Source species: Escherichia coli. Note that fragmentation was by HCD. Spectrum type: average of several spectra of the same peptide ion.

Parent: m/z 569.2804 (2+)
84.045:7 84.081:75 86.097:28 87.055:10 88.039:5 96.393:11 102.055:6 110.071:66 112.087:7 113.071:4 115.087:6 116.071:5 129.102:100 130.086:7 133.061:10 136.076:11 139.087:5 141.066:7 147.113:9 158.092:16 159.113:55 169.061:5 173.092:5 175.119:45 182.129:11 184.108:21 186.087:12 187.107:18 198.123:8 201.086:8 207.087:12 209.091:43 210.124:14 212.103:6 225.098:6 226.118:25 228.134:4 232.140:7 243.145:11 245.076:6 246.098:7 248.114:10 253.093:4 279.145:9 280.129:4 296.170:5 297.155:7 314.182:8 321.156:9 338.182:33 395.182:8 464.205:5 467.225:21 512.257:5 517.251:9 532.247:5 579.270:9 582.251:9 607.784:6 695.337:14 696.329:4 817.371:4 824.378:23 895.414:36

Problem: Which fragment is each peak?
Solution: 84.08 (K-NH3 immonium), 175.12 (y1+), 895.41 (y7+), 338.18 (y2+), 86.10 (L/I immonium), 226.12 (b2-NH3+), 824.38 (y6+), 467.23 (y3+), 158.09 (y1-NH3+), 695.34 (y5+), 136.08 (Y immonium), 243.15 (b2+), 87.06 (a1+), 321.16 (y2-NH3+), 582.25 (y4+), 314.18 (b3+), 84.05 (E-H2O immonium), 297.16 (b3-NH3+), 112.09 (R-NH3 immonium), 102.06 (E immonium), 512.26 (y8++), 296.17 (b3-H2O+), 88.04 (D immonium), 696.33 (y5+ isotope)

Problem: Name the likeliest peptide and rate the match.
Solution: NKAELDEYR
Reliability: 0.99

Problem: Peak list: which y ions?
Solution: y1, y2, y3, y4, y5, y6, y7 and y8.

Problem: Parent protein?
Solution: Z-ring associated protein G (zapG, P0ADW3), residues 41 to 49.